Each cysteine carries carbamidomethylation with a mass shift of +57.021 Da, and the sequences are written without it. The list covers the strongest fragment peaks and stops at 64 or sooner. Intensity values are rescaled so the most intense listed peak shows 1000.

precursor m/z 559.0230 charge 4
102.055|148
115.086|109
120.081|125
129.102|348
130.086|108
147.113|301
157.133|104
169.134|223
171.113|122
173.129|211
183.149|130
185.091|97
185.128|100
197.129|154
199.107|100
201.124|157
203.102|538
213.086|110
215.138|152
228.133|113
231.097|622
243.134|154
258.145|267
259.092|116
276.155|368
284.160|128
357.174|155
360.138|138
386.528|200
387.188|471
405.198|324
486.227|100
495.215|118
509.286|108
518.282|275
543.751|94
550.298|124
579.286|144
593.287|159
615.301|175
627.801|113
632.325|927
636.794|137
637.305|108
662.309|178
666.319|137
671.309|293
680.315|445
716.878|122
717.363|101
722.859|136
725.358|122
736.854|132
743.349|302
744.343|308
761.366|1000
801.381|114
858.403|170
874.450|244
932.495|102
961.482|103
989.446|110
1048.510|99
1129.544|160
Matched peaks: 147.113 y1 +K; 276.155 y2 +E; 405.198 y3 +E; 203.102 y3²⁺; 518.282 y4 +L; 632.325 y5 +N; 761.366 y6 +E; 874.450 y7 +L; 961.482 y8 +S; 1048.510 y9 +S; 231.097 b2 +TE; 360.138 b3 +E; 989.446 b8; 543.751 b9²⁺ +P; 593.287 b10²⁺ +V; 680.315 b12²⁺ +SS; 736.854 b13²⁺ +L; 801.381 b14²⁺ +E; 858.403 b15²⁺ +N; 129.102 y1-H2O; 130.086 y1-NH3; 258.145 y2-H2O; 387.188 y3-H2O; 615.301 y5-NH3; 744.343 y6-NH3; 213.086 b2-H2O; 627.801 b11-H2O²⁺; 671.309 b12-H2O²⁺; 169.134 internal PV-CO; 173.129 internal SL-CO; 197.129 internal PV; 201.124 internal SL; 215.138 internal LE-CO; 228.133 internal NL; 243.134 internal LE; 259.092 internal EE; 284.160 internal PVS; 357.174 internal LEN; 102.055 E immonium
Call: TEEEKEKDPVSSLENLEEK
Reliability: high, 99%
Mods: none
Theoretical neutral mass: 2232.0645 Da
Explained intensity: 75%
Order not shown by the fragments: T1-E2, E4-D8

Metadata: Recorded for this sample: run type: standard. Fragmentation was done with HCD. Sample: chemically synthesised peptides.